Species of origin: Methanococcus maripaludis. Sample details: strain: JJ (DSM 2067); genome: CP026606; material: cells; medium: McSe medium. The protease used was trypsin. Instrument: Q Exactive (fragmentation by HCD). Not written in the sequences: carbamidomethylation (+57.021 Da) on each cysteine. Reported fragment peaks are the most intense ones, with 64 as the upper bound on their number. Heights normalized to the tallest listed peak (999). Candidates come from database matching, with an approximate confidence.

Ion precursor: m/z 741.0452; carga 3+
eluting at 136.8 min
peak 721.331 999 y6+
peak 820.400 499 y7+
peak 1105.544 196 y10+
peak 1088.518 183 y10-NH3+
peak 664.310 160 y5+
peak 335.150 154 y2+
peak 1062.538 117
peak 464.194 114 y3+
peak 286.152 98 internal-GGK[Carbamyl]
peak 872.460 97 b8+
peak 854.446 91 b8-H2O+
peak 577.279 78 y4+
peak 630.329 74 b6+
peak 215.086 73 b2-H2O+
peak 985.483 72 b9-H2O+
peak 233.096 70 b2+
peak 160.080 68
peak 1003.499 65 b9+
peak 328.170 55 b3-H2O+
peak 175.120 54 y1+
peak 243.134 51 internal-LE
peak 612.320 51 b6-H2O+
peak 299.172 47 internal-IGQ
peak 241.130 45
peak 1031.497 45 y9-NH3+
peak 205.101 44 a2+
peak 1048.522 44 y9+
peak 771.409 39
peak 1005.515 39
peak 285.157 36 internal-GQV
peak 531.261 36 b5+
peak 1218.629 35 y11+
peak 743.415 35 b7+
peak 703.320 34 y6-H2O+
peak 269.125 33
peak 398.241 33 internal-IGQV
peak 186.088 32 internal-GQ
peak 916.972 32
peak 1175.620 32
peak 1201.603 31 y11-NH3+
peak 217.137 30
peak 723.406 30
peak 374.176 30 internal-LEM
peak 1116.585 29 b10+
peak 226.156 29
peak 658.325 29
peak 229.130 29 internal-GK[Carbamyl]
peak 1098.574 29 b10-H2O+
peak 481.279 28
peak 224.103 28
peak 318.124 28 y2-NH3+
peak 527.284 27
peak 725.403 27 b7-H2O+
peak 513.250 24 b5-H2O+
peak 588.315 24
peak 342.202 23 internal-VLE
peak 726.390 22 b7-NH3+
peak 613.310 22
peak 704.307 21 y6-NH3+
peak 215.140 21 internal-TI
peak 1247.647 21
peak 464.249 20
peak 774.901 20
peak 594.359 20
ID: MTIGQVLEMIGGK[Carbamyl]VGSLECR
Confidence: 0.90
Alternative assignments: none
Error: +3.3 ppm | Measured neutral mass: 2220.114 Da